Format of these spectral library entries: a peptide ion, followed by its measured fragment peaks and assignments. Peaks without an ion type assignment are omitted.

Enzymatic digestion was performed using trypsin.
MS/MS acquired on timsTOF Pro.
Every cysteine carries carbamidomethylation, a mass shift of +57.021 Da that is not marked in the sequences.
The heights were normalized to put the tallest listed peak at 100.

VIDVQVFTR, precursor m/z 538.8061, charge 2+
276.163 4 y(2)
310.178 3 b(3)-H2O
328.185 12 b(3)
406.209 5 y(3)-NH3
423.232 7 y(3)
427.245 4 b(4)
522.296 8 y(4)
555.312 2 b(5)
632.348 1 y(5)-H2O
633.334 7 y(5)-NH3
650.360 31 y(5)
749.426 38 y(6)
846.435 1 y(7)-H2O
847.425 9 y(7)-NH3
864.450 100 y(7)
960.504 6 y(8)-NH3
977.529 36 y(8)
Estimated probability: 99%